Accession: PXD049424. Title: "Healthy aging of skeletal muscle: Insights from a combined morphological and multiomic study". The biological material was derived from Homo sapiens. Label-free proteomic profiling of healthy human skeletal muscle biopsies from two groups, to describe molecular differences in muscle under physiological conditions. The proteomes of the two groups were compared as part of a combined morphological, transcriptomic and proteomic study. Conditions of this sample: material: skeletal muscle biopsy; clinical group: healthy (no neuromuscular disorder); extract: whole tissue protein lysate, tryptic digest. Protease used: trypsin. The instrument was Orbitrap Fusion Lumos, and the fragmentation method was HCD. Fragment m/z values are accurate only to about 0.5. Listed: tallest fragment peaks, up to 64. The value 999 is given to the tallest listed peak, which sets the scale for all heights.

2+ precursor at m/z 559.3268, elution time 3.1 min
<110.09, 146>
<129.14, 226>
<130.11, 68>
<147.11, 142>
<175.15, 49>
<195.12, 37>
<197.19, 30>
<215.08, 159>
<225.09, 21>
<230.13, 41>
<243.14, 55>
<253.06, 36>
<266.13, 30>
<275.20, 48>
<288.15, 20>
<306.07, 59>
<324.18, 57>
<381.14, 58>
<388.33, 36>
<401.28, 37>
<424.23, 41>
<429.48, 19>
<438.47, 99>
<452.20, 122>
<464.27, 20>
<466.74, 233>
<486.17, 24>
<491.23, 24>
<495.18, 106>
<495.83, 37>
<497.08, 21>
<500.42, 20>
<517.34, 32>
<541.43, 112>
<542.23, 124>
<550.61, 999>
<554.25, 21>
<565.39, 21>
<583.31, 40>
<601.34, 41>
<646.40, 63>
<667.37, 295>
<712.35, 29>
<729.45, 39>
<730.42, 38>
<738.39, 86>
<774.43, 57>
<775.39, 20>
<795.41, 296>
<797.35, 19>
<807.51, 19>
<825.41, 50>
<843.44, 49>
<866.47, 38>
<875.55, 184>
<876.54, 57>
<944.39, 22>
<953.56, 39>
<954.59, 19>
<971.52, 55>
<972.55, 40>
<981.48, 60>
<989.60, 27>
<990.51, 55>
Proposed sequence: ELTKEELKK
Estimated confidence: 99%
Calculated mass: 1116.6390 Da
Bonds covered: 8 of 8
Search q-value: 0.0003
Source protein: Isoform 3 of Aspartyl/asparaginyl beta-hydroxylase (ASPH, Q12797-3)
Location: 110-118
Explained peaks: {"129.14": "y1-H2O", "147.11": "y1", "215.08": "a2", "225.09": "b2-H2O", "243.14": "b2", "275.20": "y2", "388.33": "y3", "438.47": "y7++", "495.18": "y8++", "517.34": "y4", "550.61": "parent-H2O++", "583.31": "b5-H2O", "601.34": "b5", "646.40": "y5", "712.35": "b6-H2O", "774.43": "y6", "775.39": "y6 iso1", "825.41": "b7-H2O", "843.44": "b7", "875.55": "y7", "876.54": "y7 iso1", "953.56": "b8-H2O", "971.52": "b8", "972.55": "b8 iso1"}